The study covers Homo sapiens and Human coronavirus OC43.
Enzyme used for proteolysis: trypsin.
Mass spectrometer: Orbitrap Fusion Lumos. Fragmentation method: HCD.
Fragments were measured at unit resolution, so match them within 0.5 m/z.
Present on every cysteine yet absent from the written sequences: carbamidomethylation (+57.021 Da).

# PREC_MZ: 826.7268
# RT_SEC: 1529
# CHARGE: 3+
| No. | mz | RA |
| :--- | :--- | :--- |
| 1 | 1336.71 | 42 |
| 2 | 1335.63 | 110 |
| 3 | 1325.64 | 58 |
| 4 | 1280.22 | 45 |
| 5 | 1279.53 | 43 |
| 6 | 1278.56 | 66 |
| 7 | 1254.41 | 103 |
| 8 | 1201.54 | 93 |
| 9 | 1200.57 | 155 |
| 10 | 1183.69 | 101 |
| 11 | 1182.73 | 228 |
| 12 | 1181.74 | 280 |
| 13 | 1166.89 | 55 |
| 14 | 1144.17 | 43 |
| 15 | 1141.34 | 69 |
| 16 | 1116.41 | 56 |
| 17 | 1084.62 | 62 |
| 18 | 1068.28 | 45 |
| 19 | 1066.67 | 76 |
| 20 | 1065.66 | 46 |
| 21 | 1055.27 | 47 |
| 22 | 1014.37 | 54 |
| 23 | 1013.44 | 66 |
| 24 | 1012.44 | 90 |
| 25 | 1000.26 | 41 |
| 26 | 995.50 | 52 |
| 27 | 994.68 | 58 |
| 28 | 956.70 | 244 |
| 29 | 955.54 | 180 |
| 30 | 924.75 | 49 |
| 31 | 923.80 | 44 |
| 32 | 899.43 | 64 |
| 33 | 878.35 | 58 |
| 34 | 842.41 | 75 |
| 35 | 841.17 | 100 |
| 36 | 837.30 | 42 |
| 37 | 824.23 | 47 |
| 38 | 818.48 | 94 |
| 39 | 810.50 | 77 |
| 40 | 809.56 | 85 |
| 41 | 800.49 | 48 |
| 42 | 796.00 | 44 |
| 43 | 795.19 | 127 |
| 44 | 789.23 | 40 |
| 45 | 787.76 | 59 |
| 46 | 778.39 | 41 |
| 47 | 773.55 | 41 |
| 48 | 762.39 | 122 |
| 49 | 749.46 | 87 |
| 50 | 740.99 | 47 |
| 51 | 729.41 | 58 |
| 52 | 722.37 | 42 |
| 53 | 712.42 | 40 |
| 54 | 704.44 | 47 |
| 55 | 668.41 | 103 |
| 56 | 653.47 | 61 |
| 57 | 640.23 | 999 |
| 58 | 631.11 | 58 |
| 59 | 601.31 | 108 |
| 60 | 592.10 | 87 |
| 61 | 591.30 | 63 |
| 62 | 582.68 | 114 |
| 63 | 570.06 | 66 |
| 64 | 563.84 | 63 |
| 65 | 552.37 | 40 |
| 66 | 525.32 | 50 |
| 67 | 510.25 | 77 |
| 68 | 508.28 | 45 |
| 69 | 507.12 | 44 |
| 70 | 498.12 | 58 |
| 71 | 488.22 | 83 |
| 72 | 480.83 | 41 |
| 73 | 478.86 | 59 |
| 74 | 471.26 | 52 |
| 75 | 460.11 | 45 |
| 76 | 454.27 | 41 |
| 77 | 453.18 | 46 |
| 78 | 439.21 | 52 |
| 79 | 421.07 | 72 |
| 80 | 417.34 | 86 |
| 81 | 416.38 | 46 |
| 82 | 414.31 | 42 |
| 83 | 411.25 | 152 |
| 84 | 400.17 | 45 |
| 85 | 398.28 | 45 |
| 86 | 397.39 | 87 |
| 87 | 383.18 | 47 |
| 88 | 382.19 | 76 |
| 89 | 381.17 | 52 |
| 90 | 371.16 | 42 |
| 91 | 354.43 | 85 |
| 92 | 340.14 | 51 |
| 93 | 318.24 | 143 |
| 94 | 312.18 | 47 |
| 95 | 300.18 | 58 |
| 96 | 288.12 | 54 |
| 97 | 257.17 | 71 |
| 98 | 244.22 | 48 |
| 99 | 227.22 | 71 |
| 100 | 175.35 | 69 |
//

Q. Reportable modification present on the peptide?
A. Negative.

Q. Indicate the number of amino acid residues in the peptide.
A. Residue count: 24.

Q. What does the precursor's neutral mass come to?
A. 2477.159 Da, from (m/z − 1.00728) × 3.

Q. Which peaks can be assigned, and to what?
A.
y2 +LR: 288.12
y3 +Q: 416.38
y10: 1084.62
y11 +P: 1181.74
y12 +P: 1278.56
y12^2: 640.23
y13 +G: 1335.63
y13^2: 668.41
b4: 453.18
b10: 1012.44
b12 +MG: 1200.57
b7-18: 722.37
y15^2 or b15^2: 762.39
b8 or y7: 841.17
y9 or b9: 955.54
y11 iso1: 1182.73
b12 iso1: 1201.54
y13 iso1: 1336.71

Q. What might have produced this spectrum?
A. TIHTASETNGMGPPEGGPQEAQLR [99%]

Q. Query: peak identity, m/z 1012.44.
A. Assignment for m/z 1012.44: b10, i.e. the first 10 residues (TIHTASETNG), charge 1+.

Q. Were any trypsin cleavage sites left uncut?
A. Zero missed sites.